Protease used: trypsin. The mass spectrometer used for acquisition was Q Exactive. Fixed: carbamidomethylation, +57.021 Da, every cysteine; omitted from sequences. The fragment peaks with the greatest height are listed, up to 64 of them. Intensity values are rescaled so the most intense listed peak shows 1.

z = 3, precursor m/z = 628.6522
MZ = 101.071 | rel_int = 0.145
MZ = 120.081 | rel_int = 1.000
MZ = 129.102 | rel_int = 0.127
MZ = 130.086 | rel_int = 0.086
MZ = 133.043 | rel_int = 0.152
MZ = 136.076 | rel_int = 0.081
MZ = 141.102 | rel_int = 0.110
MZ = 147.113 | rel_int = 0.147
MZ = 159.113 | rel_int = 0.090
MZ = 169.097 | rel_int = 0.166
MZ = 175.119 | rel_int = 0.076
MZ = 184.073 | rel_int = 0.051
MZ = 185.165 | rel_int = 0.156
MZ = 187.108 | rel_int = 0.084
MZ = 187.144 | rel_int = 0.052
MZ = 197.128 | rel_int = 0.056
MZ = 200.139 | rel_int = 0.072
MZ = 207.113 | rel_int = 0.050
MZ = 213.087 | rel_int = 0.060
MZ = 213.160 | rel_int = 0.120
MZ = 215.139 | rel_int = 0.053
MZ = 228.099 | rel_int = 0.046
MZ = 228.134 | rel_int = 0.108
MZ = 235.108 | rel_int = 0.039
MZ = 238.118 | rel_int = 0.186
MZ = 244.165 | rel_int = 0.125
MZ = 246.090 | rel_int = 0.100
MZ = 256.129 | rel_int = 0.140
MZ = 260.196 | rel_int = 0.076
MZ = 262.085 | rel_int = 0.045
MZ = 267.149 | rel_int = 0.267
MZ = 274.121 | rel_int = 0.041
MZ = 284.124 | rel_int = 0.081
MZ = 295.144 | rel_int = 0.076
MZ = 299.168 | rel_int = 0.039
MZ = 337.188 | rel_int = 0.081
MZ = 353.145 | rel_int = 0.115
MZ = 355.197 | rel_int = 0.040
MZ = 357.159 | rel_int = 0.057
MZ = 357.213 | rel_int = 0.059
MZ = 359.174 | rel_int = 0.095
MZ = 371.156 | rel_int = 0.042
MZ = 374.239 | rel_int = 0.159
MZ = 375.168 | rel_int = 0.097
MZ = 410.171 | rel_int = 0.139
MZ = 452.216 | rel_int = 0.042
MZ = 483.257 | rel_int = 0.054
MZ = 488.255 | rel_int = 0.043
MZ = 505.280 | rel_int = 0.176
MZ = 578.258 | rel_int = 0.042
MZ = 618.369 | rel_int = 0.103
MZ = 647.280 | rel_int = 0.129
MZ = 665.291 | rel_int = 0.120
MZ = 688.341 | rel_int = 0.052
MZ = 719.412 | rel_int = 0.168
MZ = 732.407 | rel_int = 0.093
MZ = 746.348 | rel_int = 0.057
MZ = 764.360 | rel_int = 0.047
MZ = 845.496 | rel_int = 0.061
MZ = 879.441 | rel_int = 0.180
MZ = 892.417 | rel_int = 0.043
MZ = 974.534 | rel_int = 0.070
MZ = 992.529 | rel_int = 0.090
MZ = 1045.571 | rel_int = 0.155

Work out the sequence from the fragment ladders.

Neutral mass 1882.935 Da (precursor m/z 628.6522, 3+).

From a start of water plus a proton (19.018), the y ions read from the C-terminal end:
y1 147.113: +128.095 = K
y2 260.196: +113.083 = L/I
y3 374.239: +114.043 = N
y4 505.280: +131.041 = M
y5 618.369: +113.089 = L/I
y6 719.412: +101.043 = T
y7 879.441: +160.029 = C(+57.02)
y8 992.529: +113.088 = L/I
From the last y ion up to MH+: 891.41 = an unread stretch

b series, N-terminal residue first, counted from a proton (1.007):
b2 295.144: +294.137 = a gap consistent with F + F
b3 410.171: +115.027 = D
b5 578.258: +168.087 = a gap that may be A + P (this step gives no order)
b6 665.291: +87.033 = S
b7 764.360: +99.069 = V
b8 892.417: +128.057 = Q

Result: (294.137 Da)D(168.087 Da)SVQLCTLMNLK, incomplete where a mass is shown. L stands for leucine or isoleucine, which have the same mass.

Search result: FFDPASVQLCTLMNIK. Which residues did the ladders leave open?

FF accounts for the 294.137 gap (calc. 294.137).
PA accounts for the 168.087 gap (calc. 168.090).
Calculated mass 1882.932 Da; observed 1882.935 Da.

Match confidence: 0.99
Fragment matches: {"101.07": "immonium Q", "120.08": "immonium F", "129.10": "y1-H2O", "130.09": "y1-NH3", "133.04": "immonium C(cam)", "141.10": "internal PA-CO", "147.11": "y1", "159.11": "internal SV-CO", "169.10": "internal PA", "187.11": "internal SV", "187.14": "internal TL-CO", "197.13": "internal TL-H2O", "200.14": "internal VQ-CO", "213.09": "internal DP", "215.14": "internal TL", "228.13": "internal VQ", "238.12": "internal PAS-H2O", "246.09": "internal MN", "256.13": "internal PAS", "260.20": "y2", "262.09": "internal CT", "267.15": "a2", "274.12": "internal LC", "284.12": "internal DPA", "295.14": "b2", "355.20": "internal PASV", "357.16": "internal LCT-H2O", "357.21": "y3-NH3", "359.17": "internal LMN", "371.16": "internal DPAS", "374.24": "y3", "375.17": "internal LCT", "410.17": "b3", "483.26": "internal PASVQ", "488.26": "y4-NH3", "505.28": "y4", "578.26": "b5", "618.37": "y5", "647.28": "b6-H2O", "665.29": "b6", "719.41": "y6", "746.35": "b7-H2O", "764.36": "b7", "879.44": "y7", "892.42": "b8", "992.53": "y8"}